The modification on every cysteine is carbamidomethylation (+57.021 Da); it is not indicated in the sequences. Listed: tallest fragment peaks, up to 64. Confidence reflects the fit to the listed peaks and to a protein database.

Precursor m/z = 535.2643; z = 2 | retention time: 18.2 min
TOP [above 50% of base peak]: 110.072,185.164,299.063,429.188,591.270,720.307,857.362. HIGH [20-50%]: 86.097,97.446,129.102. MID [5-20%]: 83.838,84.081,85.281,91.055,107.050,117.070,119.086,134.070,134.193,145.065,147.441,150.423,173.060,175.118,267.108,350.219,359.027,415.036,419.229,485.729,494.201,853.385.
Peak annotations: 175.118 y1; 591.270 y4; 720.307 y5; 857.362 y6; 429.188 y6 2+; 485.729 y7 2+; 350.219 b3; 185.164 a2; 267.108 internal HE; 86.097 imm. L/I; 110.072 imm. H
Plausible peptides:
- VIHECQQR | 99%
Modified residues: only the fixed ones
Theoretical neutral mass: 1068.5135 Da
Precursor mass error: +0.5 ppm
Share of listed intensity explained: 66%
Bond coverage: 5 of 7
Protein: Cullin-2 (Cul2, Q9D4H8)
Observed mass: 1068.514 Da
Stretches of unproven order: C5-Q7

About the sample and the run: Source organism: Mus musculus. The sample: material: whole brain lysate immunoprecipitate; treatment: anti-Gαo IP, GTPγS; dose: 100 µM nucleotide; extract: gel plug in-gel tryptic digest. enzyme=trypsin. Spectra from Q Exactive Plus, fragmentation method HCD.